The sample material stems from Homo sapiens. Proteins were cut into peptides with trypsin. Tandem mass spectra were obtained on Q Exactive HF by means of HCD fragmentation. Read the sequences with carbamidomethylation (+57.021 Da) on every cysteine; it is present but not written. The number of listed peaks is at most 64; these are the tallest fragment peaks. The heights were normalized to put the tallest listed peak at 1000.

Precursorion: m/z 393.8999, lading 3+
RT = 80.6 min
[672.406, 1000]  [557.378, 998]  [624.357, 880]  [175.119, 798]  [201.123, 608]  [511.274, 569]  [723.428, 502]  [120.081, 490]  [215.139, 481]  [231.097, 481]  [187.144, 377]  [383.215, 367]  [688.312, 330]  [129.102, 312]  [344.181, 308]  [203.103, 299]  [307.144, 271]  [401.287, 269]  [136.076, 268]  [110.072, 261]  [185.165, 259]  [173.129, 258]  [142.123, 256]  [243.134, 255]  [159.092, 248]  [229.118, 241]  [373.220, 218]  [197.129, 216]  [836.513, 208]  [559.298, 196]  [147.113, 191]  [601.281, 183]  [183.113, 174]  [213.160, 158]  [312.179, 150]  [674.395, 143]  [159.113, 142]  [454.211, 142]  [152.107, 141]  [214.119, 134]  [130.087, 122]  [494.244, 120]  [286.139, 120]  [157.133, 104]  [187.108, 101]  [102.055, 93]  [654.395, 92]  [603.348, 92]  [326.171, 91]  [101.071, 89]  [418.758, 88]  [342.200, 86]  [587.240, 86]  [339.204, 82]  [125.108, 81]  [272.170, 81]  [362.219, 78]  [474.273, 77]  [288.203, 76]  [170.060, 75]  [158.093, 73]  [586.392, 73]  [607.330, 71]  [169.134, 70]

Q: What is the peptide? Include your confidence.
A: LTELVLQAHR
Probability: 0.99
Next best: n/a

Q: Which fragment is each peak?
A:
m/z 101.071: imm. Q
m/z 102.055: imm. E
m/z 110.072: imm. H
m/z 158.093: y1-NH3
m/z 175.119: y1
m/z 187.144: a2
m/z 197.129: b2-H2O
m/z 215.139: b2
m/z 312.179: y2
m/z 326.171: b3-H2O
m/z 342.200: int ELV
m/z 344.181: b3
m/z 362.219: y6++
m/z 383.215: y3
m/z 418.758: y7++
m/z 474.273: y8-H2O++
m/z 494.244: y4-NH3
m/z 511.274: y4
m/z 607.330: y5-NH3
m/z 624.357: y5
m/z 723.428: y6
m/z 836.513: y7